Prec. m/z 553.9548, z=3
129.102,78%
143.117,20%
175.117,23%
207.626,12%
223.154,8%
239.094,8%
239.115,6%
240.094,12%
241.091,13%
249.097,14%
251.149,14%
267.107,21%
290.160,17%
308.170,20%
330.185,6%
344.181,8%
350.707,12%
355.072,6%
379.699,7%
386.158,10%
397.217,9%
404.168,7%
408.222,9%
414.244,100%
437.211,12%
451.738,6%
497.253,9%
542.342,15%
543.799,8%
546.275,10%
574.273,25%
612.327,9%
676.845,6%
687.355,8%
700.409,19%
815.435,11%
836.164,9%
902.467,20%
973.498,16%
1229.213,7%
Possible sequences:
  GLHEHLASN(+0.98)GTKPAAR 99%
Share of listed intensity explained: 78%
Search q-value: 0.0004
Protein match: 3-dehydroquinate dehydratase (aroQ, A0A0K2GD24)
Species: Nitrospira moscoviensis
Measured neutral mass: 1658.843 Da
Residues the ladder does not order: G1-L2, G10-T11, P13-A15
Marked peaks: 175.117 is y1 | 414.244 is y4 | 207.626 is y4++ | 542.342 is y5 | 700.409 is y7 | 350.707 is y7++ | 815.435 is y8 | 408.222 is y8++ | 902.467 is y9 | 451.738 is y9++ | 973.498 is y10 | 543.799 is y11++ | 612.327 is y12++ | 676.845 is y13++ | 497.253 is y14+++ | 308.170 is b3 | 437.211 is b4 | 574.273 is b5 | 687.355 is b6 | 344.181 is b6++ | 379.699 is b7++ | 397.217 is y4-NH3 | 290.160 is b3-H2O | 143.117 is a2 | 546.275 is a5 | 223.154 is internal LH-CO | 239.115 is internal HE-CO | 249.097 is internal HE-H2O | 251.149 is internal LH | 267.107 is internal HE | 386.158 is internal HEH-H2O | 404.168 is internal HEH

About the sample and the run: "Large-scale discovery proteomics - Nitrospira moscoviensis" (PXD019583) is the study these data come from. Organism(s): Nitrospira moscoviensis. Conditions of this sample: run type: fraction series; strain: M-1; genome: NZ_CP011801.1; material: cells; medium: NOB mineral salts medium with nitrite; setting: membrane bioreactor, steady state; extract: soluble protein fraction, high pH reversed-phase fractionated; fraction: high pH fraction 3. Enzyme: trypsin. These spectra were measured on Q Exactive.